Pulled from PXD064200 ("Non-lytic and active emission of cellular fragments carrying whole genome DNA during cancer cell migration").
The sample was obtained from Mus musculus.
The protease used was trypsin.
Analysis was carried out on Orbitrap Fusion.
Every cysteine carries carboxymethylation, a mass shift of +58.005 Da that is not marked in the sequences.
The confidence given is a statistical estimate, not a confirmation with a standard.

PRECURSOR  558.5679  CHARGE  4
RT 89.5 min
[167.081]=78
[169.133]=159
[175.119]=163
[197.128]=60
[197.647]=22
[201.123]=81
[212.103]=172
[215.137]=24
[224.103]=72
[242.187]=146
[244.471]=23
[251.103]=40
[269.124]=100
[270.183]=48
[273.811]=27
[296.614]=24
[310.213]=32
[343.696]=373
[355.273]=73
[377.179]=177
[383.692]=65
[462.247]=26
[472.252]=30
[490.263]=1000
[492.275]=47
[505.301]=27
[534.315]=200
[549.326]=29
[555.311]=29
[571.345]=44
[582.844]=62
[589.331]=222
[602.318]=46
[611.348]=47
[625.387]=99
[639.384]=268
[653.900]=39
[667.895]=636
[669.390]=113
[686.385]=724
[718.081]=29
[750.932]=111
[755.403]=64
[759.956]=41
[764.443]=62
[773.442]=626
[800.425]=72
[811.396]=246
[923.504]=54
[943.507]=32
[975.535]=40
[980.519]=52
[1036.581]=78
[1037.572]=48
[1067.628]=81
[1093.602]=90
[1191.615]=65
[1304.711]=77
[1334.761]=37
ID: LKITDSGPRVPIGPNPVLSDR
Reliability: firm
Mods: none
Formula: C98H167N29O30
Theoretical neutral mass: 2230.2434 Da
Precursor mass error: -0.4 ppm
Intensity explained: 74%
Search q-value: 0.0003
Measured neutral mass: 2230.242 Da
Residues the ladder does not order: L1-K2, T4-D5, S6-V10, S19-D20
Fragment annotation: b3-H2O^2 = 169.133; y1 = 175.119; int VP = 197.128; int LS = 201.123; int PN = 212.103; b2 = 242.187; int GPN = 269.124; int VPI = 310.213; y6^2 = 343.696; b3 = 355.273; y3 = 377.179; y4-H2O = 472.252; y4 = 490.263; b10^2 = 534.315; b5 = 571.345; b11^2 = 582.844; y5 = 589.331; b12^2 = 639.384; b13^2 = 667.895; y6 = 686.385; b15-H2O^2 = 764.443; b15^2 = 773.442; y7 = 800.425; b10 = 1067.628